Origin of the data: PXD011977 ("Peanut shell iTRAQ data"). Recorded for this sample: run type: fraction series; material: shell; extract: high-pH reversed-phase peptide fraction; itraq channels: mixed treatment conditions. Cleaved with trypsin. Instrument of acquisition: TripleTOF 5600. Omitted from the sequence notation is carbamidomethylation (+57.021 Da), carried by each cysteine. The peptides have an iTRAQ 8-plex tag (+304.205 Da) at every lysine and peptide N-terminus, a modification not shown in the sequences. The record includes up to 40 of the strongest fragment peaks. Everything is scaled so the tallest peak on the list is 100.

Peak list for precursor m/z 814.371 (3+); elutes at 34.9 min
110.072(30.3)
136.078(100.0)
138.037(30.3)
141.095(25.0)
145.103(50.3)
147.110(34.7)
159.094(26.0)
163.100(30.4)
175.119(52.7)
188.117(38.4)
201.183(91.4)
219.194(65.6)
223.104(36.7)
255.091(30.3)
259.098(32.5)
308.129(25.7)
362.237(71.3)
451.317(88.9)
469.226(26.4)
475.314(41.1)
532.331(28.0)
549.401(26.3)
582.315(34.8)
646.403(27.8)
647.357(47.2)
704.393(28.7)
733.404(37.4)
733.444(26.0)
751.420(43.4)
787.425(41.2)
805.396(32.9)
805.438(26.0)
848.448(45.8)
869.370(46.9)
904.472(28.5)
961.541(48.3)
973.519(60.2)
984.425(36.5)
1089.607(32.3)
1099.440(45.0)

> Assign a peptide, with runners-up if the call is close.
#1 GIGDGTVSYGMDDGDDIYMR [99%]

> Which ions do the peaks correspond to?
[(136.078, "Imm-Y"), (362.237, "b1"), (973.519, "b8-18"), (175.119, "y1"), (647.357, "b4"), (869.370, "y7"), (1099.440, "y9"), (787.425, "b6-18"), (475.314, "b2"), (984.425, "y8"), (582.315, "y4"), (704.393, "b5"), (532.331, "b3"), (469.226, "y3"), (805.438, "b6")]

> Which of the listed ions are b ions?
b1, b2, b3, b4, b5 and b6.

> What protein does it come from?
UBC core domain-containing protein (Ahy_A02g005656, A0A445E7J6), residues 28 to 47.